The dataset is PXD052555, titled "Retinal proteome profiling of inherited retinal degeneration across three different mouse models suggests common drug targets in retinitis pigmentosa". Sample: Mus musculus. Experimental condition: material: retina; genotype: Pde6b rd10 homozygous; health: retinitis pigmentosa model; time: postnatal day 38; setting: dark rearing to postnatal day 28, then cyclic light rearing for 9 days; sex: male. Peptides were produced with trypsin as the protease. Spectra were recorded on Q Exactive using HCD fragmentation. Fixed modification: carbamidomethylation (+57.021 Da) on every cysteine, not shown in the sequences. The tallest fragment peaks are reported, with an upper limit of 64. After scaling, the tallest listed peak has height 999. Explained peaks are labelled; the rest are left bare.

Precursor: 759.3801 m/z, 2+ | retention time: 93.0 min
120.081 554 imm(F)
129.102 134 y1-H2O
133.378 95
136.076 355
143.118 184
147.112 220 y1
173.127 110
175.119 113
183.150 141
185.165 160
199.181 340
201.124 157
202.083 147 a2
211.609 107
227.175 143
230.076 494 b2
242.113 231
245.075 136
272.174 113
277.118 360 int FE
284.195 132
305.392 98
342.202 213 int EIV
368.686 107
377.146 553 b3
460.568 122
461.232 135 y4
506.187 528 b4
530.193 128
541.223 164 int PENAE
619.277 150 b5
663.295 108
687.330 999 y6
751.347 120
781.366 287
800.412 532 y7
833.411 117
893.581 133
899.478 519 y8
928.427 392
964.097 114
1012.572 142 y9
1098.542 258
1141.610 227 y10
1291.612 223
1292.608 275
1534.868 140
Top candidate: NDFEIVLPENAEK
Reliability: very high, 99%
Runners-up: none
PTMs: none | Calculated monoisotopic mass: 1516.7409 Da | Mass error: +3.1 ppm | Cleavages seen: 8 of 12 | Measured neutral mass: 1516.746 Da | Order not shown by the fragments: N1-D2, P8-E9, N10-E12